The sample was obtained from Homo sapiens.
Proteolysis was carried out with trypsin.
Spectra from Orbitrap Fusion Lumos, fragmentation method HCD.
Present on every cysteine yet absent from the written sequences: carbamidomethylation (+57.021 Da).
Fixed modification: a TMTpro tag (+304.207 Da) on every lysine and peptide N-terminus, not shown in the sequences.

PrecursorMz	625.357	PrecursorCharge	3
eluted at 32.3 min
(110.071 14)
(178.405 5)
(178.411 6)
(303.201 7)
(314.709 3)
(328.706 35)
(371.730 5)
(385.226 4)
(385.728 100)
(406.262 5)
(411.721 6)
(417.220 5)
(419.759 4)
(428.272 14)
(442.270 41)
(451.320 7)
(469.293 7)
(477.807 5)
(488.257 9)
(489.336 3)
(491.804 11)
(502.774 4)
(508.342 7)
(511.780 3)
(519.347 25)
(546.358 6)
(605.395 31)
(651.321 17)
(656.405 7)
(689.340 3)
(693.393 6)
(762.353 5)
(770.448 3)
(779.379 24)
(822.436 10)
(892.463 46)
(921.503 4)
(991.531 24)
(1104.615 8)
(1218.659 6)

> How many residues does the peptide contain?
14 residues in total.

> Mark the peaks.
b4^2 385.728
y8 892.463
b5^2 442.270
b3^2 328.706
b2 519.347
y7 779.379
y9 991.531
y6 651.321
imm H 110.071
b6^2 491.804
y5 488.257
y10 1104.615
b3 656.405
y11 1218.659
b1 406.262
y7-NH3 762.353
y4 417.220
b4 770.448

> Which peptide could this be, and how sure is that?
{"TLHNLVIQYAGQGR": 0.99}

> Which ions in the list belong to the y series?
y4, y5, y6, y7, y8, y9, y10 and y11.

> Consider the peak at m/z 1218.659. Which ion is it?
At m/z 1218.659 the ion is y11, which denotes the last 11 residues (NLVIQYAGQGR), charge 1+.

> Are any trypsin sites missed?
No, none.